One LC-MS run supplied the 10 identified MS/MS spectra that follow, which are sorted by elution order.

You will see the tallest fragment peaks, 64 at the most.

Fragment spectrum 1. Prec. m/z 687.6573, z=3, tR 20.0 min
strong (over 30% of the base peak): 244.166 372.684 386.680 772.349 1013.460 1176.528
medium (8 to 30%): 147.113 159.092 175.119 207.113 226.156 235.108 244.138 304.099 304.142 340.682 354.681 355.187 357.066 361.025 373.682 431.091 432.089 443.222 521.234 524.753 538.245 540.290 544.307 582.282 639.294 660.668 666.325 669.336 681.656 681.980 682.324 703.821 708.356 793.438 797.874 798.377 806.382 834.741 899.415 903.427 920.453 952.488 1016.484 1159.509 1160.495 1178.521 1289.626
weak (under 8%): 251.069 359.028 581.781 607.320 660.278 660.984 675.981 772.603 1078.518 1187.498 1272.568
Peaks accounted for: [(175.119, "y1 +R"), (540.290, "y4 +HID"), (669.336, "y5 +E"), (798.377, "y6 +E"), (899.415, "y7 +T"), (1013.460, "y8 +N"), (1176.528, "y9 +Y"), (1289.626, "y10 +I"), (304.142, "b2 +M(ox)R"), (538.245, "b4 +FS"), (772.349, "b6 +PH"), (386.680, "b6^2"), (443.222, "b7^2 +I"), (524.753, "b8^2 +Y"), (581.781, "b9^2 +N"), (1159.509, "y9-NH3"), (1272.568, "y10-NH3"), (708.356, "b6-CH4SO"), (666.325, "p-CH4SO^3"), (681.656, "p-H2O^3"), (681.980, "p-NH3^3"), (207.113, "FS-CO internal"), (235.108, "FS internal"), (582.282, "b9^2 M+1")]
Ranked matches:
1. M(ox)RFSPHIYNTEEHIDR (confidence 0.99)
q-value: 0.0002
Neutral mass: 2059.950 Da
Residues whose order the peaks leave open: M1-R2, F3-S4, P5-H6, H13-D15

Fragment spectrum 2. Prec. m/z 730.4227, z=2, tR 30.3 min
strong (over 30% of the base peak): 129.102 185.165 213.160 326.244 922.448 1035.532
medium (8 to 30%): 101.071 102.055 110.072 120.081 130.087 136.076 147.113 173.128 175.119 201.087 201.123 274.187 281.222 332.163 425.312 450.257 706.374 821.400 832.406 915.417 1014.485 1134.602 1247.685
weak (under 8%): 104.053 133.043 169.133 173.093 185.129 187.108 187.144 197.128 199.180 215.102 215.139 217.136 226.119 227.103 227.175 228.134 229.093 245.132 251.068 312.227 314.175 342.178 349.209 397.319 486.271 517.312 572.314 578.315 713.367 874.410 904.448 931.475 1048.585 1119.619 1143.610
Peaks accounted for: [(147.113, "y1 +K"), (349.209, "y3 +TT"), (450.257, "y4 +T"), (578.315, "y5 +Q"), (706.374, "y7 +GA"), (821.400, "y8 +D"), (922.448, "y9 +T"), (1035.532, "y10 +I"), (1134.602, "y11 +V"), (1247.685, "y12 +I"), (213.160, "b2 +VL"), (326.244, "b3 +I"), (425.312, "b4 +V"), (129.102, "y1-H2O"), (130.087, "y1-NH3"), (185.165, "a2"), (397.319, "a4"), (187.144, "IT-CO internal"), (197.128, "IT-H2O internal"), (199.180, "LI-CO internal"), (215.139, "IT internal"), (227.175, "LI internal"), (101.071, "Imm-Q")]
Ranked matches:
1. VLIVITDGAQTTTK (confidence 0.99)
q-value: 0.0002
Neutral mass: 1458.831 Da
Residues whose order the peaks leave open: V1-L2, G8-A9

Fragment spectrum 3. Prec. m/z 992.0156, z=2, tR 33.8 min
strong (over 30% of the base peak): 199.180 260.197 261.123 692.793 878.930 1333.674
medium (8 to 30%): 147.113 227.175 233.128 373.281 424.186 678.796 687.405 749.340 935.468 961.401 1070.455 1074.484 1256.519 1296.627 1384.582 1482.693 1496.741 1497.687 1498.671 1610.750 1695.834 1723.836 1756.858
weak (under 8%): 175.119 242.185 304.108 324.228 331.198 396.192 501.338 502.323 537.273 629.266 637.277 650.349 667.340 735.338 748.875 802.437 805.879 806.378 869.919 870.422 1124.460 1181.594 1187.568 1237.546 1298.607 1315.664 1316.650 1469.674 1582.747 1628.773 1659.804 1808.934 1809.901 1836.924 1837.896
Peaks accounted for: [(147.113, "y1 +K"), (260.197, "y2 +L"), (373.281, "y3 +I"), (501.338, "y4 +Q"), (687.405, "y6 +GE"), (802.437, "y7 +D"), (1333.674, "y11"), (667.340, "y11^2"), (1496.741, "y12 +Y"), (748.875, "y12^2"), (1659.804, "y13 +Y"), (1756.858, "y14 +P"), (878.930, "y14^2"), (935.468, "y15^2 +L"), (227.175, "b2 +LL"), (324.228, "b3 +P"), (650.349, "b5 +YY"), (1181.594, "b9"), (1296.627, "b10 +D"), (1482.693, "b12 +GE"), (1610.750, "b13 +Q"), (805.879, "b13^2"), (1723.836, "b14 +I"), (1836.924, "b15 +L"), (242.185, "y2-H2O"), (1315.664, "y11-H2O"), (1316.650, "y11-NH3"), (869.919, "y14-H2O^2"), (870.422, "y14-NH3^2"), (199.180, "a2"), (1582.747, "a13"), (1695.834, "a14"), (233.128, "PY-CO internal"), (261.123, "PY internal"), (424.186, "PYY internal"), (537.273, "LPYY internal"), (806.378, "b13^2 M+1")]
Ranked matches:
1. LLPYYPYRDDGEQILK (confidence 0.99)
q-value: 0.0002
Neutral mass: 1982.017 Da
Residues whose order the peaks leave open: P6-D9, G11-E12

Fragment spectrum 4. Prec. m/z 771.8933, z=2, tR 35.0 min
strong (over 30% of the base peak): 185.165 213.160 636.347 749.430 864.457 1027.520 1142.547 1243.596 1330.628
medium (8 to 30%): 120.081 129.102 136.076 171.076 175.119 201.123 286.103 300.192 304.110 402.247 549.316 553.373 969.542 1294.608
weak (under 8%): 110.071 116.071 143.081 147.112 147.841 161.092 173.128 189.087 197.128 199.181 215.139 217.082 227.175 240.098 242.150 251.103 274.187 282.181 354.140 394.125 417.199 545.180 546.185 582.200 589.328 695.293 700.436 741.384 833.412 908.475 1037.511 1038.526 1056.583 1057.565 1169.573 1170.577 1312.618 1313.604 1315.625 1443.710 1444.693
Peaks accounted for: [(175.119, "y1 +R"), (274.187, "y2 +V"), (402.247, "y3 +Q"), (549.316, "y4 +F"), (636.347, "y5 +S"), (749.430, "y6 +L"), (864.457, "y7 +D"), (1027.520, "y8 +Y"), (1142.547, "y9 +D"), (1243.596, "y10 +T"), (1330.628, "y11 +S"), (1443.710, "y12 +L"), (213.160, "b2 +VL"), (300.192, "b3 +S"), (1312.618, "y11-H2O"), (1313.604, "y11-NH3"), (282.181, "b3-H2O"), (185.165, "a2"), (161.092, "ST-CO internal"), (171.076, "ST-H2O internal"), (173.128, "LS-CO internal"), (189.087, "ST internal"), (201.123, "LS internal"), (217.082, "TD internal"), (394.125, "DYD internal"), (417.199, "LSTD internal"), (120.081, "Imm-F"), (136.076, "Imm-Y")]
Ranked matches:
1. VLSTDYDLSFQVR (confidence 0.99)
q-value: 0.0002
Neutral mass: 1541.772 Da
Residues whose order the peaks leave open: none

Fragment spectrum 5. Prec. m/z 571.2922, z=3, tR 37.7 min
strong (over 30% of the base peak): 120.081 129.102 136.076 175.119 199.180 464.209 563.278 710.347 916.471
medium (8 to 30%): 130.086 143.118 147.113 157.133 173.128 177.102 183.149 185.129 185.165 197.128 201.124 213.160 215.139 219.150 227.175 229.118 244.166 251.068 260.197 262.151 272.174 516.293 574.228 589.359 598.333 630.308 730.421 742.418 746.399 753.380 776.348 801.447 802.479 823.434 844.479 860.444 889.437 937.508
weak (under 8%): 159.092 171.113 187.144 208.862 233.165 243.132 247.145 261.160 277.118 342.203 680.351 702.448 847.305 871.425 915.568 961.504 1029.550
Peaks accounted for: [(175.119, "y1 +R"), (464.209, "y4 +SSD"), (563.278, "y5 +V"), (710.347, "y6 +F"), (823.434, "y7 +I"), (889.437, "b8"), (871.425, "b8-H2O"), (120.081, "Imm-F")]
Ranked matches:
1. EKGNAFEIIFVSSDR (confidence 0.90)
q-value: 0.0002
Neutral mass: 1710.855 Da
Residues whose order the peaks leave open: E1-I8, S12-D14

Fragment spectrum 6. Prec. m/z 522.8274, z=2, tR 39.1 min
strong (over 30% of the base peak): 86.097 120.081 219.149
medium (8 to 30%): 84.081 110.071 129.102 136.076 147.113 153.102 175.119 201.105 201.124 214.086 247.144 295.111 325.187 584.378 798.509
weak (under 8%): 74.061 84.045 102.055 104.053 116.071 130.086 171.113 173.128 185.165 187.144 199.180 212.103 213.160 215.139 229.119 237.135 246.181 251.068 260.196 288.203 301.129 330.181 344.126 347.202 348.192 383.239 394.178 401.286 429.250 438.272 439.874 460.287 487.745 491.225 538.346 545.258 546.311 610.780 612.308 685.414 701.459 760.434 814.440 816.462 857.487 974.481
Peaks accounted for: [(147.113, "y1 +K"), (260.196, "y2 +I"), (584.378, "y5 +PNL"), (798.509, "y7 +TI"), (247.144, "b2 +FV"), (348.192, "b3 +T"), (129.102, "y1-H2O"), (130.086, "y1-NH3"), (330.181, "b3-H2O"), (219.149, "a2"), (173.128, "VT-CO internal"), (187.144, "TI-CO internal"), (201.124, "VT internal"), (212.103, "PN internal"), (215.139, "TI internal"), (325.187, "IPN internal"), (438.272, "IPNL internal"), (74.061, "Imm-T"), (84.081, "Imm-K-NH3"), (86.097, "Imm-L/I"), (120.081, "Imm-F")]
Ranked matches:
1. FVTIPNLIK (confidence 0.99)
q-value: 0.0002
Neutral mass: 1043.640 Da
Residues whose order the peaks leave open: F1-V2, P5-L7
Apparently also in the isolation window: FM(ox)VLSLPTIYHVK [z=3] - y2 246.181, b2 295.111, y3 383.239, b3 394.178, y6 760.434, y7 857.487

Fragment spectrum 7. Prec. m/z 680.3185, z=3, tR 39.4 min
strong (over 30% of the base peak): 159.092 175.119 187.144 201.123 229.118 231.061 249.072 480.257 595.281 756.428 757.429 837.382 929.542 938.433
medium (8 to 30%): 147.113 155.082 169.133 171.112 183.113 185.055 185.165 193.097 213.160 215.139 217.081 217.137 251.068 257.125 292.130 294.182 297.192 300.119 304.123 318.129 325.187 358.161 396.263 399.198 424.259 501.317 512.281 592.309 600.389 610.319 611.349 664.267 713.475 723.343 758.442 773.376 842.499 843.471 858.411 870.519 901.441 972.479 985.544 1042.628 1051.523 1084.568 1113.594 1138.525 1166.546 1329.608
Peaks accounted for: [(249.072, "y2 +DD"), (1138.525, "y10"), (424.259, "b5"), (610.319, "b7 +GE"), (773.376, "b8 +Y"), (901.441, "b9 +Q"), (231.061, "y2-H2O"), (592.309, "b7-H2O"), (396.263, "a5")]
Ranked matches:
1. VGPGLGEYQFDKLTLGDDD (confidence 0.90)
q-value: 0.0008
Neutral mass: 2037.934 Da
Residues whose order the peaks leave open: V1-L5, G6-E7, F10-D17

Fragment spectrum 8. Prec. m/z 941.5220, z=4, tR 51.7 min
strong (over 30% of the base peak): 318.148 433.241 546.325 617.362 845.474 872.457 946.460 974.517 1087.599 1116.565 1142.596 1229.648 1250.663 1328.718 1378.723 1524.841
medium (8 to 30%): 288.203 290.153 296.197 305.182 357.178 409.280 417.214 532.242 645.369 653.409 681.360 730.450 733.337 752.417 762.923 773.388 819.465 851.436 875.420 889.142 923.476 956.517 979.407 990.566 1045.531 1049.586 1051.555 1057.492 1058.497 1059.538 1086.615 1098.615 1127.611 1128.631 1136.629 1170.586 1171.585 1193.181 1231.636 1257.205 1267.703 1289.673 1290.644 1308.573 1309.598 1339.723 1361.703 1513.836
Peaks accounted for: [(305.182, "y3 +SAK"), (433.241, "y4 +Q"), (546.325, "y5 +I"), (617.362, "y6 +A"), (730.450, "y7 +I"), (845.474, "y8 +D"), (974.517, "y9 +E"), (1087.599, "y10 +L"), (1250.663, "y11 +Y"), (1378.723, "y12 +Q"), (318.148, "b3 +M(ox)GL"), (417.214, "b4 +V"), (532.242, "b5 +D"), (773.388, "b7 +QL"), (872.457, "b8 +V"), (1267.703, "b12"), (1136.629, "b22^2"), (1257.205, "b24^2 +LQ"), (956.517, "y9-H2O"), (1361.703, "y12-NH3"), (681.360, "y12-NH3^2"), (1127.611, "b22-H2O^2"), (290.153, "a3"), (357.178, "DQL internal")]
Ranked matches:
1. M(ox)GLVDQLVKPLGPGLKPPAENTLQYLEDIAIQSAK (confidence 0.90)
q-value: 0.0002
Neutral mass: 3762.059 Da
Residues whose order the peaks leave open: M1-L3, Q6-L7, K9-G12, P13-T22, S33-K35
Apparently also in the isolation window: LMLPVVIGLADDSVANVR [z=2] - y6 645.369, b6 653.409, y8 875.420, y9 946.460, y10 1059.538, y11 1116.565, y12 1229.648, y13 1328.718, y15 1524.841

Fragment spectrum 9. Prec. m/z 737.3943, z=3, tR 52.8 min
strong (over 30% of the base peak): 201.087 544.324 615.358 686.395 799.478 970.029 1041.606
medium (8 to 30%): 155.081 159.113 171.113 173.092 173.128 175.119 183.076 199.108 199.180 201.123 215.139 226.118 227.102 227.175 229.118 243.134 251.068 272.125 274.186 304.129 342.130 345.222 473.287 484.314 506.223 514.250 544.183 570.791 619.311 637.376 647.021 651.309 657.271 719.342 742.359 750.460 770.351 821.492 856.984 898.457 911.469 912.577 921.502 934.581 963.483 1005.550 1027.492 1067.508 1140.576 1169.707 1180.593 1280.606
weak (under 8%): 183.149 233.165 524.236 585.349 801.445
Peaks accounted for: [(175.119, "y1 +R"), (274.186, "y2 +V"), (345.222, "y3 +A"), (473.287, "y4 +Q"), (544.324, "y5 +A"), (615.358, "y6 +A"), (686.395, "y7 +A"), (799.478, "y8 +L"), (1041.606, "y10 +EL"), (1169.707, "y11 +K"), (585.349, "y11^2"), (856.984, "y16^2"), (921.502, "y17^2 +E"), (970.029, "y18^2 +P"), (647.021, "y18^3"), (1005.550, "y19^2 +A"), (201.087, "b2 +EA"), (272.125, "b3 +A"), (183.076, "b2-H2O"), (1280.606, "b12-H2O"), (173.092, "a2"), (171.113, "AV internal"), (199.108, "PE-CO internal"), (199.180, "LL-CO internal"), (201.123, "DL-CO internal"), (215.139, "EL-CO internal"), (227.102, "PE internal"), (227.175, "LL internal"), (229.118, "DL internal"), (243.134, "EL internal"), (342.130, "PED internal"), (484.314, "LLKE internal"), (657.271, "PEDSDL internal")]
Ranked matches:
1. EAAPEDSDLLKELLAAAQAVR (confidence 0.99)
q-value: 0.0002
Neutral mass: 2209.161 Da
Residues whose order the peaks leave open: E1-A2, D6-L10, E12-L13

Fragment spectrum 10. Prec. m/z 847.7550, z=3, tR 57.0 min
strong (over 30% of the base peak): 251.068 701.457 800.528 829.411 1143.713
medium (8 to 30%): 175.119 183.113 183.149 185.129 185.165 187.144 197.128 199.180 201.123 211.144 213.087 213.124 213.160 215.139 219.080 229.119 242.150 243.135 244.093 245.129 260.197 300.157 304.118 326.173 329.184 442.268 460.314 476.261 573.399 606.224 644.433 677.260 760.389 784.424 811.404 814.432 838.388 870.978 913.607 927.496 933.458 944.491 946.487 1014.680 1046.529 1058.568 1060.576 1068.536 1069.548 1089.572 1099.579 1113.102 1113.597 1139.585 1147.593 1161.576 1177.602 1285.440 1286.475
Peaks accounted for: [(260.197, "y2 +IK"), (187.144, "y3^2 +L"), (460.314, "y4 +S"), (573.399, "y5 +I"), (644.433, "y6 +A"), (701.457, "y7 +G"), (800.528, "y8 +V"), (913.607, "y9 +L"), (1143.713, "y11 +ET"), (219.080, "b2 +AM(ox)"), (606.224, "b6"), (677.260, "b7 +A"), (242.150, "GAI internal"), (244.093, "AGD internal"), (300.157, "GIE internal"), (329.184, "GAIS internal")]
Ranked matches:
1. AM(ox)SDANAGDYESGIETLVGAISLIK (confidence 0.99)
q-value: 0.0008
Neutral mass: 2540.243 Da
Residues whose order the peaks leave open: A1-M2, S3-N6, G8-I14, E15-T16, I24-K25

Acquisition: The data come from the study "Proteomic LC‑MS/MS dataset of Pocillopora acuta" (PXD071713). The specimen is from Pocillopora acuta. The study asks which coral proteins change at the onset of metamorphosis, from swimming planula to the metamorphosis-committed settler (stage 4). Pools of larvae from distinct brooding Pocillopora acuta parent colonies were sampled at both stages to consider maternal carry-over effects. Sample details: material: whole larvae (pool of 10); time: planula larva. Cleaved with trypsin. Acquired on Q Exactive HF with HCD.